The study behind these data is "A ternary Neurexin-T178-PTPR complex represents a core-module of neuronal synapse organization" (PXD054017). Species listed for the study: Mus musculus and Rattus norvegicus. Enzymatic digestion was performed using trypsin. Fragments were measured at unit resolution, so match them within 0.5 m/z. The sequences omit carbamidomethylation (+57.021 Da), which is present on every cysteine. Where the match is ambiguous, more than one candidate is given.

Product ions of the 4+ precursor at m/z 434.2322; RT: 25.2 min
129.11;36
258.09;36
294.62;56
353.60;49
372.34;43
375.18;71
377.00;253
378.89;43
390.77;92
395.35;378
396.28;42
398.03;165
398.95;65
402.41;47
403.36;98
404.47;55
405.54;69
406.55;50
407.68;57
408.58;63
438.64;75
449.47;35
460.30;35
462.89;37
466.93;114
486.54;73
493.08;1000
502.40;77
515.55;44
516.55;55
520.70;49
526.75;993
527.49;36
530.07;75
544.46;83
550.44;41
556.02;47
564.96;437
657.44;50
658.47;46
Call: [Formyl]-GATYGKPVHHGVNQLK
Probability: 0.50
Lower-ranked matches: GAT[Formyl]YGKPVHHGVNQLK (0.30); something else (0.20)
Interpreted peaks for the first candidate:
ion	m/z
b3	258.09
y10+++	377.00
y7++	398.03
b4-H2O	403.36
y8++	466.93
y13+++	493.08
y4	502.40
y14+++	526.75
y15-H2O+++	544.46
y10++	564.96
y12++	657.44